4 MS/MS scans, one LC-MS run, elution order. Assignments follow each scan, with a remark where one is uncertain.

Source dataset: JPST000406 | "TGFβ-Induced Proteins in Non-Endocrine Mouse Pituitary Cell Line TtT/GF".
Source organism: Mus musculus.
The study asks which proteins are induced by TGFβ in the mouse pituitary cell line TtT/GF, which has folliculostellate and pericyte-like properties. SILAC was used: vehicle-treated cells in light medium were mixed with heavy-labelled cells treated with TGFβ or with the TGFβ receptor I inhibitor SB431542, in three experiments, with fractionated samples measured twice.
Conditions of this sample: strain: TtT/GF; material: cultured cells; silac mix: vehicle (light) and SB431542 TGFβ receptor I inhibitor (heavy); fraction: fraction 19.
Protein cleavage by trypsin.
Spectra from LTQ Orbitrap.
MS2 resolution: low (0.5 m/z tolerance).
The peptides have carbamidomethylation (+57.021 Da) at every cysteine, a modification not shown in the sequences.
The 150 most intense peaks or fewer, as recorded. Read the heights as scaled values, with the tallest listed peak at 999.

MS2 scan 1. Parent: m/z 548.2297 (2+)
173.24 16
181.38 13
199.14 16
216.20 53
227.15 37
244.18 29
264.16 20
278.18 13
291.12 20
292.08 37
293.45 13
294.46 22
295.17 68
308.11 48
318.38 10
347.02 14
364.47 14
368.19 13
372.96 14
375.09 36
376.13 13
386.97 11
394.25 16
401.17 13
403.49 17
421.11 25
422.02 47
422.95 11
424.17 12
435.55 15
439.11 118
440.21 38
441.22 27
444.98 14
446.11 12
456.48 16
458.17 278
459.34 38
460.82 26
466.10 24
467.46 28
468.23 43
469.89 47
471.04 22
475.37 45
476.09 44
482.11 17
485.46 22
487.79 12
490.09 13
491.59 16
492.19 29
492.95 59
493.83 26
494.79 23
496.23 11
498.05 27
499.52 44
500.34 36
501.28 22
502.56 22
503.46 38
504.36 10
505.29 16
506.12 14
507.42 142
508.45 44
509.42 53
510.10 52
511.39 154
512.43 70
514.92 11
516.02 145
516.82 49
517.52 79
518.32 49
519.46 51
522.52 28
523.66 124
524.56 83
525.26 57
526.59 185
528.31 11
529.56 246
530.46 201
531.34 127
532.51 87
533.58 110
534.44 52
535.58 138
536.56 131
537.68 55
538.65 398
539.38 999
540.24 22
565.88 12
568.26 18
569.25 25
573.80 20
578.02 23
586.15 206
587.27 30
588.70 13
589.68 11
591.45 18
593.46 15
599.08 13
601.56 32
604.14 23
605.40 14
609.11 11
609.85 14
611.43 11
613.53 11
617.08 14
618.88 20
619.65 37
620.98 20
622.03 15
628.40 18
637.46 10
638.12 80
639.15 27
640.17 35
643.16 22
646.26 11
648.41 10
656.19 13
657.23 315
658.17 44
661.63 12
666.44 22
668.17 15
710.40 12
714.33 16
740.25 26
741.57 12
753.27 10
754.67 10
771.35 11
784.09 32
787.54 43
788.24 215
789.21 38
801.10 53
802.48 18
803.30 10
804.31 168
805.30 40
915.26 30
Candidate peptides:
1. CM[+15.9949]MAQYNR[+6.0201] - 75%
2. CMM[+15.9949]AQYNR[+6.0201] - 20%
Same sequence; the site is what is uncertain.
Source protein: Stress-induced-phosphoprotein 1 (Stip1, Q60864)
Labelled peaks (top candidate): prec-H2O^2+ = 539.38 | y(5) = 657.23 | y(3) = 458.17 | y(6) = 788.24 | y(4) = 586.15 | b(3) = 439.11 | b(5) = 638.12 | y(2) = 295.17 | b(6) = 801.10 | b(4) = 510.10 | b(2) = 308.11 | y(5) iso1 = 658.17 | y(6) iso1 = 789.21 | y(3) iso1 = 459.34 | y(4) iso1 = 587.27 | b(7) = 915.26 | b(5) iso1 = 639.15 | b(3)-H2O = 421.11

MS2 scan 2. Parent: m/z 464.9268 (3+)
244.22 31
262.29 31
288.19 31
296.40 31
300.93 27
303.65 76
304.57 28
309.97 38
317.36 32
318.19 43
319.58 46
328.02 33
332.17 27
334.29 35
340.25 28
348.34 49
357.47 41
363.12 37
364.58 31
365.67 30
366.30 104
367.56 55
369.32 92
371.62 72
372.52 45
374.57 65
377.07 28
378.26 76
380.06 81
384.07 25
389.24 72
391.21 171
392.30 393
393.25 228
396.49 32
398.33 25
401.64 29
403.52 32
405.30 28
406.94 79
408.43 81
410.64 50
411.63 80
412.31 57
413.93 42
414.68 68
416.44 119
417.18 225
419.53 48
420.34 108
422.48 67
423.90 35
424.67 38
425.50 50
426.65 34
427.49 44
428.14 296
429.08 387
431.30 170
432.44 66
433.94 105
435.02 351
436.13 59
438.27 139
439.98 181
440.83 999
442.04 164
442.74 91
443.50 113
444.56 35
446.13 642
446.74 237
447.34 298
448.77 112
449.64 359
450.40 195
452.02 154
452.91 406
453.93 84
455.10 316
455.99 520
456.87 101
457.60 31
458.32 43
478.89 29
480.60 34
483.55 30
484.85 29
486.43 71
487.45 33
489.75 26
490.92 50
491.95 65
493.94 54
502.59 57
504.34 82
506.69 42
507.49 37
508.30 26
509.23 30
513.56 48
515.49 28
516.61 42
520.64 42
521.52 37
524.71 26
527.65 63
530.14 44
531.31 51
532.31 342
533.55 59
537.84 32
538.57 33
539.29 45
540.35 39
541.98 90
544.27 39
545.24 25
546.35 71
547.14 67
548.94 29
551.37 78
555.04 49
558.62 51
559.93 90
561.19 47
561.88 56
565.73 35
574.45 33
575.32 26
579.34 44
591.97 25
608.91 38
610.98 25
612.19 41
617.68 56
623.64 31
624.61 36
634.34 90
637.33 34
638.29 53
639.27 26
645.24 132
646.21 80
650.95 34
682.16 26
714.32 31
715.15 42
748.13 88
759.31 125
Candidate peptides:
1. TGK[+6.0201]PMINLYTDK[+6.0201] - 95%
Error: +4.6 ppm; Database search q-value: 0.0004; Source protein: TAF15 RNA polymerase II, TATA box binding protein (TBP)-associated factor (Taf15, Q8BQ46); Order not fixed by the main ion series: T1-I6, T10-K12
Labelled peaks: y(4) = 532.31 | b(8)^2+ or y(11)^3+ = 431.30 | y(5) = 645.24 | y(6) = 759.31 | y(3) = 369.32 | b(6) = 634.34 | y(6)^2+ = 380.06

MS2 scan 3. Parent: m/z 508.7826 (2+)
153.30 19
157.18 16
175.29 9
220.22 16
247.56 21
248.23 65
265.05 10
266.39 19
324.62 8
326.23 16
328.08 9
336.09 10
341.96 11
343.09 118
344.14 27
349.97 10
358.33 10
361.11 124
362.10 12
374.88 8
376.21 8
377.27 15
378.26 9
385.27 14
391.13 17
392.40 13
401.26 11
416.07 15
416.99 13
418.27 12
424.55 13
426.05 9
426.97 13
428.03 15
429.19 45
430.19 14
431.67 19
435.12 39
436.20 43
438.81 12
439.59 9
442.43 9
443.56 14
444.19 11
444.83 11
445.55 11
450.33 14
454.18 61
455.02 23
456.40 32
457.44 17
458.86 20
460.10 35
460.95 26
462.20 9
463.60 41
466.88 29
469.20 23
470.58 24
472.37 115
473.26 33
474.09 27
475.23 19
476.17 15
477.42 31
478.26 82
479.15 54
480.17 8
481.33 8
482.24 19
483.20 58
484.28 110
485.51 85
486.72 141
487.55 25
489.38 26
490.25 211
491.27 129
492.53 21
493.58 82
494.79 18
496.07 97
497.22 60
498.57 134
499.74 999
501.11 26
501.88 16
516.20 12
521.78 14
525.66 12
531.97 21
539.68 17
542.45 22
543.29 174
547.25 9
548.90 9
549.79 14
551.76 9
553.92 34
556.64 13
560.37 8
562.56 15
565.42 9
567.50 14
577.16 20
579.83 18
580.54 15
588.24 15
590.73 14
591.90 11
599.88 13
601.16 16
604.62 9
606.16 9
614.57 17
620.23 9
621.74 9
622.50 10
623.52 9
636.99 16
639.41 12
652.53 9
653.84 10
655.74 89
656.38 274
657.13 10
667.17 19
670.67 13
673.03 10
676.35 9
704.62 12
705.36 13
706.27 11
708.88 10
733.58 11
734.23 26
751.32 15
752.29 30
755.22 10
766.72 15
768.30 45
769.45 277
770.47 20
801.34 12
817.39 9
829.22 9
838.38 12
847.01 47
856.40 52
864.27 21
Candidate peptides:
1. CSILNYLK[+6.0201] - 99%
Error: +3.8 ppm; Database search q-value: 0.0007; Source protein: Glutamate--cysteine ligase catalytic subunit (Gclc, P97494); Order not fixed by the main ion series: Y6-K8
Labelled peaks: prec-H2O^2+ = 499.74 | y(6) = 769.45 | y(5) = 656.38 | y(4) = 543.29 | b(3) = 361.11 | b(3)-H2O = 343.09 | y(7) = 856.40 | y(3) = 429.19 | b(6)-NH3 = 734.23 | y(6) iso1 = 770.47 | y(3) iso1 = 430.19 | b(3) iso1 = 362.10

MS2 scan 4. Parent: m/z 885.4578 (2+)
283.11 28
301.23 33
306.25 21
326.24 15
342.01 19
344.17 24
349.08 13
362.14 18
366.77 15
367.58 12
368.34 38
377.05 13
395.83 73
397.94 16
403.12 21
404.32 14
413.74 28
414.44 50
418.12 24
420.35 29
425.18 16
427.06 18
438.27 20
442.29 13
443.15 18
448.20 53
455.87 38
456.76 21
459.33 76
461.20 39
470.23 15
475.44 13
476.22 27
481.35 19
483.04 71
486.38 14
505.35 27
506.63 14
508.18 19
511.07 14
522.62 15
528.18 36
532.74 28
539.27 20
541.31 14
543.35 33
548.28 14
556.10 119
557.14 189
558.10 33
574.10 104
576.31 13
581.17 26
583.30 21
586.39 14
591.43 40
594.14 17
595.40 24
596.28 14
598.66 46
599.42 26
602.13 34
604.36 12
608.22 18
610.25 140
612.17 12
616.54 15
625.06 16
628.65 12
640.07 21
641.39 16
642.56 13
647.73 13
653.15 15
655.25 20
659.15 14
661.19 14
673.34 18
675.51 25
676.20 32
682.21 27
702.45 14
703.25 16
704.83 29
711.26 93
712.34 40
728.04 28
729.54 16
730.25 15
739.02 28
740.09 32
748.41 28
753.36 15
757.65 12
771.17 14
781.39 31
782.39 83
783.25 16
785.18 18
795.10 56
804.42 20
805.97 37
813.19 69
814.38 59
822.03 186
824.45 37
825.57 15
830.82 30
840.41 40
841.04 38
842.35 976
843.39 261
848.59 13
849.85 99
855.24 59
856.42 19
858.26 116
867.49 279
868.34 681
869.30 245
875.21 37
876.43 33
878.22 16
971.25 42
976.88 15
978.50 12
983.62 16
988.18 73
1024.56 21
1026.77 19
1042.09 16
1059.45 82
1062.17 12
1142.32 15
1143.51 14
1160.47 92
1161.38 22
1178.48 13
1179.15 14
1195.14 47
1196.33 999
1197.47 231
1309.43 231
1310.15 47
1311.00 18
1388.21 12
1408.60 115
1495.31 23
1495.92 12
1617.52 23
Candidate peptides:
1. CNSVLPGFIATPMTQK[+6.0201] - 99%
Error: +3.6 ppm; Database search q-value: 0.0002; Source protein: (3R)-3-hydroxyacyl-CoA dehydrogenase (Hsd17b8, P50171); Order not fixed by the main ion series: C1-N2, P6-F8, P12-Q15
Labelled peaks: y(11) = 1196.33 | y(12) = 1309.43 | y(11) iso1 = 1197.47 | b(5)-NH3 = 557.14 | y(5) = 610.25 | b(5)-H2O = 556.10 | b(8)-NH3 = 858.26 | y(13) = 1408.60 | b(5) = 574.10 | y(6) or b(7)-NH3 = 711.26 | b(11) = 1160.47 | y(7) = 782.39 | b(10) = 1059.45 | y(8)^2+ = 448.20 | b(9)-NH3 = 971.25 | b(4) = 461.20 | b(8) = 875.21 | b(5)-NH3 iso1 = 558.10 | y(13)^2+ = 704.83 | y(14)^2+ = 748.41 | b(15) = 1617.52 | b(11) iso1 = 1161.38 | y(9)-H2O = 1024.56 | y(7) iso1 = 783.25